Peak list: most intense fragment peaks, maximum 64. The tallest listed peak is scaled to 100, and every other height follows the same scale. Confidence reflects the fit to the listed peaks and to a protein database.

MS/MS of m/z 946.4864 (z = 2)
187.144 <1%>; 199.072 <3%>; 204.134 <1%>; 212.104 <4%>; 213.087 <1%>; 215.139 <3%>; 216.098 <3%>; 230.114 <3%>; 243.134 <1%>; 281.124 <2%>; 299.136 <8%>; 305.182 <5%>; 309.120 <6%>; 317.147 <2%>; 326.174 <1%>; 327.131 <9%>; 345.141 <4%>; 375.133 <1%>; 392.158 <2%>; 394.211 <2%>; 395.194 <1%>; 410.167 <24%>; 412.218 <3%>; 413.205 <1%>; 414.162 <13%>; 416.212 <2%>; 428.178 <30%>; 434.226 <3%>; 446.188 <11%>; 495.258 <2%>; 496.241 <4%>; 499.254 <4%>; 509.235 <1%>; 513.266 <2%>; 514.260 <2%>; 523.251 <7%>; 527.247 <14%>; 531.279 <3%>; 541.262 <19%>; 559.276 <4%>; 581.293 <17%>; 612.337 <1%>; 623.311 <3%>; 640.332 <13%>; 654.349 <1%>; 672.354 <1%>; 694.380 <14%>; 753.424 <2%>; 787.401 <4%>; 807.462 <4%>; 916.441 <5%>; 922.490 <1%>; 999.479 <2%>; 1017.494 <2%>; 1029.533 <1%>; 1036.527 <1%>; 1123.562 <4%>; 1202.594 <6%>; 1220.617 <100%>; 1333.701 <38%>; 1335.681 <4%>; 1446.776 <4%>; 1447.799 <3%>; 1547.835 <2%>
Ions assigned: 204.134 (y2 +GK) | 305.182 (y3 +T) | 434.226 (y4 +E) | 581.293 (y5 +F) | 694.380 (y6 +I) | 807.462 (y7 +I) | 922.490 (y8 +D) | 1036.527 (y9 +N) | 1123.562 (y10 +S) | 1220.617 (y11 +P) | 1333.701 (y12 +L) | 1446.776 (y13 +I) | 1547.835 (y14 +T) | 345.141 (b3 +ESQ) | 446.188 (b4 +T) | 559.276 (b5 +I) | 672.354 (b6 +L) | 416.212 (y4-H2O) | 1202.594 (y11-H2O) | 199.072 (b2-H2O) | 327.131 (b3-H2O) | 428.178 (b4-H2O) | 541.262 (b5-H2O) | 654.349 (b6-H2O) | 317.147 (a3) | 531.279 (a5) | 187.144 (int(TI-CO)) | 212.104 (int(QT-H2O)) | 215.139 (int(TI)) | 216.098 (int(SQ)) | 230.114 (int(QT)) | 281.124 (int(PSN-H2O)) | 299.136 (int(PSN)) | 412.218 (int(LPSN)) | 414.162 (int(PSND)) | 527.247 (int(PSNDI)) | 640.332 (int(PSNDII))
Shortlist: {"ESQTILPSNDIIFETGK": "very strong"}
Modifications: none; Elemental formula: C83H134N20O30; Calculated monoisotopic mass: 1890.9575 Da; Precursor mass error: +0.4 ppm; Backbone bonds with an ion: 13 of 16; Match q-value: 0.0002; Protein: Breast cancer type 1 susceptibility protein-like isoform X1 (LOC113497643, A0A7E5VXI2); Protein positions: 360-376; Species: Trichoplusia ni; Residues whose order the peaks leave open: E1-Q3, G16-K17

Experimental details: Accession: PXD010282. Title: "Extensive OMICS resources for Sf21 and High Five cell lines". The study covers Spodoptera frugiperda and Trichoplusia ni. Recorded for this sample: strain: High Five; material: cells; extract: tryptic peptides, high pH reversed-phase prefractionated; method: MaxQuant Andromeda peak list, HCD FTMS. The digesting enzyme was trypsin. These are deconvoluted peaks, so an ion of higher charge, the precursor included, can appear at its 1+ m/z.